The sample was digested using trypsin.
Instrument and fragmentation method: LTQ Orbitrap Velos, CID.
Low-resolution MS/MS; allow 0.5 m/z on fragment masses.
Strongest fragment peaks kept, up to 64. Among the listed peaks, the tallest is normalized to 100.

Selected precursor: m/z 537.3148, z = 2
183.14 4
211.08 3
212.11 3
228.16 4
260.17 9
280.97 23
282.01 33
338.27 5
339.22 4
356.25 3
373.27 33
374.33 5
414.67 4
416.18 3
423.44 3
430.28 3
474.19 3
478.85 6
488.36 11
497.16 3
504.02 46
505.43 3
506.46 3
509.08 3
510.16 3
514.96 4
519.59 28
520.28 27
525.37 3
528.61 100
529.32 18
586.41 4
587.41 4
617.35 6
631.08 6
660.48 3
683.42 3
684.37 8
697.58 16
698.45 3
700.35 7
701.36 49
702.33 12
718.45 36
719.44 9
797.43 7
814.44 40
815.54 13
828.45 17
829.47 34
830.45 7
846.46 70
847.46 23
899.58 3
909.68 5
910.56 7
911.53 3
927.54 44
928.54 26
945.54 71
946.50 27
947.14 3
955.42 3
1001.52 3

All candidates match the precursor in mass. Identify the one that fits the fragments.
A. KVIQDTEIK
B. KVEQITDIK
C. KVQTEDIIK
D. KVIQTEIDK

Choice C (KVQTEDIIK).

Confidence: confident
Peak annotations: 260.17 [y2+], 373.27 [y3+], 488.36 [y4+], 617.35 [y5+], 718.45 [y6+], 846.46 [y7+], 945.54 [y8+], 228.16 [b2+], 586.41 [b5+], 701.36 [b6+], 814.44 [b7+], 927.54 [b8+], 700.35 [y6-H2O+], 828.45 [y7-H2O+], 829.47 [y7-NH3+], 211.08 [b2-NH3+], 338.27 [b3-H2O+], 683.42 [b6-H2O+], 684.37 [b6-NH3+], 797.43 [b7-NH3+], 910.56 [b8-NH3+], 899.58 [a8+], 528.61 [parent-H2O++], 374.33 [y3+ isotope], 702.33 [b6+ isotope], 719.44 [y6+ isotope], 815.54 [b7+ isotope], 830.45 [y7-NH3+ isotope], 847.46 [y7+ isotope], 911.53 [b8-NH3+ isotope], 946.50 [y8+ isotope]